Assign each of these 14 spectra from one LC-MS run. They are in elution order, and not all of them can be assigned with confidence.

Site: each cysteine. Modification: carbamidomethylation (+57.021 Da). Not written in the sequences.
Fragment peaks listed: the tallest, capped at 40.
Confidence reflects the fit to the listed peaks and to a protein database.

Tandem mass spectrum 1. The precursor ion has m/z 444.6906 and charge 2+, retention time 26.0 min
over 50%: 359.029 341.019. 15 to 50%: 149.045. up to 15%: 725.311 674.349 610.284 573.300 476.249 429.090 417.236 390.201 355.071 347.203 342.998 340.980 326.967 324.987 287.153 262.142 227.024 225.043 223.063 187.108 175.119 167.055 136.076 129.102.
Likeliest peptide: YDGYGADK
Probability: 0.90
Formula: C39H53N9O15 | Monoisotopic mass: 887.3661 Da | Protein's organism: Mycobacterium tuberculosis | Observed mass: 887.367 Da
Peaks accounted for: Y immonium at 136.08 | y(6) at 610.28 | y(4) at 390.20 | y(7) at 725.31 | y(1)-H2O at 129.10 | y(2) at 262.14
Another precursor seems to contribute: DVTPEATR/2 at m/z 444.72, with y(1) at 175.12 | y(3) at 347.20 | y(4) at 476.25 | y(5) at 573.30 | y(6) at 674.35

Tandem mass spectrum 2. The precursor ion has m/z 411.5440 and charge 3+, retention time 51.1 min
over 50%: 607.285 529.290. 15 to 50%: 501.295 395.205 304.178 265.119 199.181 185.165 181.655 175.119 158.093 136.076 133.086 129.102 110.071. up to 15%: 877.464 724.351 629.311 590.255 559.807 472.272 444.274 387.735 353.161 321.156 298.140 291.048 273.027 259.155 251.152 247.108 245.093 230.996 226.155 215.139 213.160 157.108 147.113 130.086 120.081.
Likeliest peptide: RFPAGPPDGYR
Probability: 0.99
Formula: C56H81N17O15 | Monoisotopic mass: 1231.6098 Da | Protein's organism: Mycobacterium tuberculosis | Observed mass: 1231.610 Da
Peaks accounted for: b(5) at 529.29 | y(5) at 607.29 | y(3) at 395.21 | y(1) at 175.12 | Y immonium at 136.08 | a(5) at 501.30 | b(2) at 304.18 | y(1)-NH3 at 158.09 | F immonium at 120.08 | b(4) at 472.27 | a(4) at 444.27 | y(5)-NH3 at 590.26 | y(4)-NH3++ at 247.11 | y(1)-H2O at 157.11 | y(2)-NH3 at 321.16

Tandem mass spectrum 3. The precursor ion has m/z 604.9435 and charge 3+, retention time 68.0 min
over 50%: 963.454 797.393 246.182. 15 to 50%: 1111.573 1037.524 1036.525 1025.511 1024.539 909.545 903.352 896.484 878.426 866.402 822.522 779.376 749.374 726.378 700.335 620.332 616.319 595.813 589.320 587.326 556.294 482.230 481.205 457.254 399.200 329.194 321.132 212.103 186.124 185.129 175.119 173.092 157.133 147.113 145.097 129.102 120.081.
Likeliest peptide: QMHM(ox)DPFLPNEGAPGR
Probability: 0.60
Competing matches: QM(ox)HMDPFLPNEGAPGR 0.30
These differ only in where the modification sits.
Protein's organism: Mycobacterium tuberculosis | Observed mass: 1811.809 Da
Peaks accounted for (best match): y(8) at 797.39 | y(8)++ at 399.20 | F immonium at 120.08 | y(5) at 457.25 | b(7) at 903.35 | y(1) at 175.12 | y(7) at 700.34 | y(8)-H2O at 779.38 | y(3) at 329.19

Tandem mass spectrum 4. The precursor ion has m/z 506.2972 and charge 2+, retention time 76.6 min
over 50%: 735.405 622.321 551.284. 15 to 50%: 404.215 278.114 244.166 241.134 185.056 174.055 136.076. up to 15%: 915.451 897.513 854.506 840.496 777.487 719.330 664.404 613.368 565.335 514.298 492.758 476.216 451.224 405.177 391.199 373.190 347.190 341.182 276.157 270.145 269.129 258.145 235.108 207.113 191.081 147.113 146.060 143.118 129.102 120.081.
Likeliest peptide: YALVIYAAK
Probability: 0.90
Formula: C50H78N10O12 | Monoisotopic mass: 1010.5801 Da | Protein's organism: Mycobacterium tuberculosis | Observed mass: 1010.580 Da
Peaks accounted for: Y immonium at 136.08 | a(2) at 207.11 | y(7) at 777.49 | y(1)-H2O at 129.10 | y(1) at 147.11 | y(5) at 565.34 | b(2) at 235.11 | y(6) at 664.40
Another precursor seems to contribute: LGGGLVEIPR/2 at m/z 505.80, with y(4) at 514.30 | y(5) at 613.37 | y(8) at 840.50 | y(9) at 897.51

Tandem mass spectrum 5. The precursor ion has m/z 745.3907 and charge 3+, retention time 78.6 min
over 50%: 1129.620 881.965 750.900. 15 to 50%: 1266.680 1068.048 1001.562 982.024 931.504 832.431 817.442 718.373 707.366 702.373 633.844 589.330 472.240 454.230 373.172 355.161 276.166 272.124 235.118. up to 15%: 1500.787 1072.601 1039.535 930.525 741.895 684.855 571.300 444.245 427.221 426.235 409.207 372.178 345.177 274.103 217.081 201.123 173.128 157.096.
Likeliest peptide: VGDTVVYPHHGAALVEAIETR
Probability: 0.99
Formula: C99H156N28O31 | Monoisotopic mass: 2233.1491 Da | Protein's organism: Mycobacterium tuberculosis | Observed mass: 2233.150 Da
Peaks accounted for: y(14)++ at 750.90 | y(16)++ at 881.97 | y(11) at 1129.62 | y(13)++ at 702.37 | y(12)++ at 633.84 | y(15)++ at 832.43 | y(17)++ at 931.50 | b(4) at 373.17 | b(4)-H2O at 355.16 | y(12) at 1266.68 | y(6) at 718.37 | y(20)++ at 1068.05 | b(5) at 472.24 | y(7) at 817.44 | b(3) at 272.12 | y(5) at 589.33 | y(2) at 276.17 | y(18)++ at 982.02 | b(5)-H2O at 454.23 | int. PH at 235.12 | y(9) at 1001.56 | a(5) at 444.25 | y(14)-H2O++ at 741.90 | y(8) at 930.53 | y(19)++ at 1039.54 | y(10) at 1072.60 | int. GDT at 274.10 | int. TV at 201.12 | b(2) at 157.10 | int. PHH at 372.18 | y(14) at 1500.79 | a(4) at 345.18 | int. DT at 217.08 | int. TV-CO at 173.13

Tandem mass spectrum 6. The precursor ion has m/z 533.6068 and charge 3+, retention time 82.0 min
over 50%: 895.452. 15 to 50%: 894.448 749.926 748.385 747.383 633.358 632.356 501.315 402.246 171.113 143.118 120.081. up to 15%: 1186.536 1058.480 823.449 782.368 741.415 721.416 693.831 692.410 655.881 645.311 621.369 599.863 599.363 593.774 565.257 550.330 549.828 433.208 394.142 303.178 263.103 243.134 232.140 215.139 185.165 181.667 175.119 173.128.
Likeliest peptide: IVSIGAFEHFGHER
Probability: 0.90
Formula: C73H107N21O20 | Monoisotopic mass: 1597.8001 Da | Protein's organism: Mycobacterium tuberculosis | Observed mass: 1597.799 Da
Peaks accounted for: F immonium at 120.08 | y(12)++ at 693.83 | a(2) at 185.17 | y(10)++ at 593.77 | y(9)++ at 565.26 | y(10) at 1186.54 | y(6) at 782.37 | y(1) at 175.12 | y(8) at 1058.48 | y(5) at 645.31
Another precursor seems to contribute: AVFDMVVAGR/2 at m/z 532.78, with b(2) at 171.11 | y(2) at 232.14 | y(3) at 303.18 | y(4) at 402.25 | b(4) at 433.21 | y(5) at 501.32 | y(6) at 632.36 | y(7) at 747.38 | y(8) at 894.45

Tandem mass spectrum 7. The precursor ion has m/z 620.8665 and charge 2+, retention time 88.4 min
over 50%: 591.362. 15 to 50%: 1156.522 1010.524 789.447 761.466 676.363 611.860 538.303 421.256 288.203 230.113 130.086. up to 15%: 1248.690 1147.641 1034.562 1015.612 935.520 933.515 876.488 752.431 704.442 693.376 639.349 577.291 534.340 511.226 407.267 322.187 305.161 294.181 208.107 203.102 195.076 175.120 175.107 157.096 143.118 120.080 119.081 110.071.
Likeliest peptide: QPLLIVSSDLR
Probability: 0.99
Formula: C55H97N15O17 | Monoisotopic mass: 1239.7187 Da | Protein's organism: Mycobacterium tuberculosis | Observed mass: 1239.718 Da
Peaks accounted for: p-H2O++ at 611.86 | y(6) at 676.36 | y(2) at 288.20 | y(7) at 789.45 | b(9)-H2O at 935.52 | y(5) at 577.29 | y(9) at 1015.61 | y(1) at 175.12 | b(2)-H2O at 208.11
Another precursor seems to contribute: TTSNAHTLTGDGIGIVFR/3 at m/z 620.66, with b(2) at 203.10 | y(2) at 322.19 | y(3) at 421.26 | y(4) at 534.34 | y(5) at 591.36 | y(6) at 704.44 | y(7) at 761.47 | y(9) at 933.52 | y(10) at 1034.56 | y(11) at 1147.64 | b(12) at 1156.52 | y(12) at 1248.69

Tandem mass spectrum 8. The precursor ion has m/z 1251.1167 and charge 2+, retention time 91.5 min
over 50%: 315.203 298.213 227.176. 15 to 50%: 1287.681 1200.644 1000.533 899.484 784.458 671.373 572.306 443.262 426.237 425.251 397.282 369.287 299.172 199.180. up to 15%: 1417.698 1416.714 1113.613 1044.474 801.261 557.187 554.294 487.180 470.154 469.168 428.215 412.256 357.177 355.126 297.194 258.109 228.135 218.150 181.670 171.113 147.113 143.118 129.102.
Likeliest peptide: LIAVQENDSDESSLTDLVEQPAK
Probability: 0.99
Formula: C105H173N27O43 | Monoisotopic mass: 2500.2181 Da | Protein's organism: Mycobacterium tuberculosis | Observed mass: 2500.219 Da
Peaks accounted for: y(3) at 315.20 | b(3) at 298.21 | b(2) at 227.18 | a(2) at 199.18 | y(5) at 572.31 | y(4)-NH3 at 426.24 | y(9) at 1000.53 | y(7) at 784.46 | y(6) at 671.37 | y(12) at 1287.68 | y(11) at 1200.64 | y(4)-H2O at 425.25 | y(8) at 899.48 | a(4) at 369.29 | y(4) at 443.26 | b(4) at 397.28 | int. AVQ at 299.17 | y(10) at 1113.61 | int. QE at 258.11 | y(1) at 147.11 | int. VQ at 228.14 | y(13) at 1416.71 | y(2) at 218.15 | int. AV-CO at 143.12 | int. VQE at 357.18 | y(19)-NH3++ at 1044.47 | y(5)-H2O at 554.29 | int. AV at 171.11 | int. IAVQ at 412.26 | int. AVQE at 428.22 | int. QEND at 487.18 | y(3)-H2O at 297.19 | y(1)-H2O at 129.10

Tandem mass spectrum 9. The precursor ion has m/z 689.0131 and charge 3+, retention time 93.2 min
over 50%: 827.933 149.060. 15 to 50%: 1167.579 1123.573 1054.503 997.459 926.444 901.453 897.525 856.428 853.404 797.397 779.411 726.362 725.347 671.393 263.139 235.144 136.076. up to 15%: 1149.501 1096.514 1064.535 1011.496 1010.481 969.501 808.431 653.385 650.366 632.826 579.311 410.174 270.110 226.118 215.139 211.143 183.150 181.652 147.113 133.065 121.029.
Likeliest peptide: GPDFPTAGLIVGSQGTADAYK
Probability: 0.90
Formula: C92H141N23O31 | Monoisotopic mass: 2064.0164 Da | Protein's organism: Mycobacterium tuberculosis | Observed mass: 2064.017 Da
Peaks accounted for: y(7) at 725.35 | y(10) at 997.46 | Y immonium at 136.08 | b(9) at 856.43 | y(8) at 853.40 | b(10) at 969.50 | b(3) at 270.11 | y(1) at 147.11 | y(11) at 1096.51
Another precursor seems to contribute: YVM(ox)PPSLHLSDSAAASVFR/3 at m/z 688.68, with b(2) at 263.14 | b(3) at 410.17 | y(6) at 650.37 | y(8) at 808.43 | y(11) at 1123.57

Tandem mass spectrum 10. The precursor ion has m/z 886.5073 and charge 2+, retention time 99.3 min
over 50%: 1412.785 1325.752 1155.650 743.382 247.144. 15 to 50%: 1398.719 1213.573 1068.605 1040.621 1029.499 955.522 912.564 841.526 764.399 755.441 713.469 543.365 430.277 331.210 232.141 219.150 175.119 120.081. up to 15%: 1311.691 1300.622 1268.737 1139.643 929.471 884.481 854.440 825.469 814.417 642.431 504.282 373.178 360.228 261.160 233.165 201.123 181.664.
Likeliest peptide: VFISGIDQAQAVLVVGR
Probability: 0.99
Formula: C80H134N22O23 | Monoisotopic mass: 1770.9992 Da | Protein's organism: Mycobacterium tuberculosis | Observed mass: 1771.000 Da
Peaks accounted for: y(11) at 1155.65 | b(2) at 247.14 | y(14) at 1412.79 | y(13) at 1325.75 | a(2) at 219.15 | y(10) at 1040.62 | y(8) at 841.53 | y(9) at 912.56 | y(2) at 232.14 | y(7) at 713.47 | y(3) at 331.21 | F immonium at 120.08 | y(5) at 543.37 | y(4) at 430.28 | y(1) at 175.12 | b(5) at 504.28 | y(12) at 1268.74 | y(6) at 642.43 | int. IS at 201.12 | int. FI at 261.16 | int. FI-CO at 233.17 | b(3) at 360.23
Another precursor seems to contribute: AGVFSDGALAEPADLIAR/2 at m/z 886.96, with y(7) at 755.44 | y(8) at 884.48 | y(9) at 955.52 | y(10) at 1068.61 | y(11) at 1139.64 | y(13) at 1311.69 | y(14) at 1398.72

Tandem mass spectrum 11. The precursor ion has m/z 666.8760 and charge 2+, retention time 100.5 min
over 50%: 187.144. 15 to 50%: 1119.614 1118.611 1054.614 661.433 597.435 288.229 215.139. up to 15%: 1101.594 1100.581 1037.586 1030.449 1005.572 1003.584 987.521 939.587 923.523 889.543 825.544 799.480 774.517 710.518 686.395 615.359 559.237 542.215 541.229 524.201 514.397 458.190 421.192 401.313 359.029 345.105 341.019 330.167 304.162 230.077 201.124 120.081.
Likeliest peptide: FLCLLAGAIQAR
Probability: 0.90
Formula: C60H101N17O15S | Monoisotopic mass: 1331.7384 Da | Protein's organism: Mycobacterium tuberculosis | Observed mass: 1331.737 Da
Peaks accounted for: y(7) at 686.40 | y(8) at 799.48 | y(6) at 615.36 | F immonium at 120.08 | b(3) at 421.19

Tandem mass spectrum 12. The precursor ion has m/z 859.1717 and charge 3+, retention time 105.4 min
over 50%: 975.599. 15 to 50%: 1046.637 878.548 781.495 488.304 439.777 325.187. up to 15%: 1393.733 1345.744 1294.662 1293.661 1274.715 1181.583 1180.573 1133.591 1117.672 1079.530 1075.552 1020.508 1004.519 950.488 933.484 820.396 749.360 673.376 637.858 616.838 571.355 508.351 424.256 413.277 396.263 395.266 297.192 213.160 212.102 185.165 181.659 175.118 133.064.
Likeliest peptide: IVISIPQHGSIEAIAAPPPLPLVSR
Probability: 0.90
Formula: C119H199N31O32 | Monoisotopic mass: 2574.4897 Da | Protein's organism: Mycobacterium tuberculosis | Observed mass: 2574.493 Da
Peaks accounted for: y(9) at 975.60 | y(9)++ at 488.30 | y(8)++ at 439.78 | y(8) at 878.55 | y(10) at 1046.64 | y(7) at 781.50 | y(11) at 1117.67 | b(13) at 1345.74 | b(2) at 213.16 | a(2) at 185.17 | b(4)-H2O at 395.27 | b(13)++ at 673.38 | y(5) at 571.36 | b(12)++ at 637.86 | b(5)-H2O at 508.35 | b(4) at 413.28 | b(12) at 1274.72 | y(1) at 175.12

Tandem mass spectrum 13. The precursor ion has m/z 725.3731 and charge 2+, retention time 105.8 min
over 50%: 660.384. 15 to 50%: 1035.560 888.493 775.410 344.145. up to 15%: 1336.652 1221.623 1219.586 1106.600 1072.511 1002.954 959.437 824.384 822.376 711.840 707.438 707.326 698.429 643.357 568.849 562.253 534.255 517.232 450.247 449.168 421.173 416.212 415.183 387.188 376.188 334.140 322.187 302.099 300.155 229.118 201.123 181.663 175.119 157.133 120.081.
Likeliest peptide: IDDAFLDPLQFR
Probability: 0.99
Formula: C67H100N16O20 | Monoisotopic mass: 1448.7300 Da | Protein's organism: Mycobacterium tuberculosis | Observed mass: 1448.732 Da
Peaks accounted for: y(5) at 660.38 | y(7) at 888.49 | y(6) at 775.41 | y(8) at 1035.56 | b(3) at 344.15 | int. DDA at 302.10 | int. DDAF at 449.17 | y(10) at 1221.62 | b(4) at 415.18 | y(9) at 1106.60 | b(2) at 229.12 | y(11) at 1336.65 | F immonium at 120.08 | b(5) at 562.25 | a(4) at 387.19 | a(2) at 201.12 | a(5) at 534.26 | y(1) at 175.12 | y(2) at 322.19 | int. DAF at 334.14 | y(5)-NH3 at 643.36 | y(3) at 450.25 | int. FLD at 376.19

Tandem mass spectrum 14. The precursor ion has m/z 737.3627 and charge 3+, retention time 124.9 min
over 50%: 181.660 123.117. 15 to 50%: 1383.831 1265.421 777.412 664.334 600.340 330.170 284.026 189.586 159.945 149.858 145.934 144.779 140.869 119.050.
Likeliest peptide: TDLAVWAEDTMTVIGM(ox)IEAK
Probability: 0.60
Observed mass: 2209.066 Da
Peaks accounted for: y(7) at 777.41 | y(6) at 664.33 | b(3) at 330.17

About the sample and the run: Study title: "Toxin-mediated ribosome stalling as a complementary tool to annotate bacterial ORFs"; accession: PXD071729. This sample is of Mycobacterium tuberculosis H37Rv origin. Protein digestion was performed with trypsin. Data acquired on Orbitrap Eclipse.